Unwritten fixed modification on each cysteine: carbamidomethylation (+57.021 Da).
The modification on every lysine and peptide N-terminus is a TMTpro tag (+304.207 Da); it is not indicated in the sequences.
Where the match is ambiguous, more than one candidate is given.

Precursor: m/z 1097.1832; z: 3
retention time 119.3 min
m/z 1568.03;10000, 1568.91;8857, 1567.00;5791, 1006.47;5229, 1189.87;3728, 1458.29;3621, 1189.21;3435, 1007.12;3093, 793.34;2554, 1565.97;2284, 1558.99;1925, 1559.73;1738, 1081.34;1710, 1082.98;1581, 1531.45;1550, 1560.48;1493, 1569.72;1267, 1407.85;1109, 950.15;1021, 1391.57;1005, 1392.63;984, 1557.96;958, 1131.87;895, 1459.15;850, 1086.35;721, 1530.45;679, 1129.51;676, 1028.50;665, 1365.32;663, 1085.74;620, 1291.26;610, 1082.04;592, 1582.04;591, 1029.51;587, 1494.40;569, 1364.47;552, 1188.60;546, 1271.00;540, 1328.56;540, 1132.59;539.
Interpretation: ATCNNYTPQFQLRPSYSSCFPQYR (low)
Measured neutral mass: 3288.528 Da
Peak labels: b13(2+) (950.15); b6 (1028.50); y17(2+) (1081.34); b7 (1129.51); y18(2+) (1131.87); b20(2+) (1364.47); y11 (1391.57); y11 M+1 (1392.63)

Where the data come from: Sample organism: Homo sapiens. The sample: strain: HEK293A; material: cells; extract: streptavidin pulldown of biotinylated proteins; multiplexed conditions: Galphaq(Q209L)-TurboID, Galphaq(wild type)-TurboID, TurboID-CaaX control. Enzyme used for proteolysis: trypsin. The mass spectrometer used was Orbitrap Fusion, with CID as the fragmentation method. The fragment scans are low resolution (about ±0.5 m/z).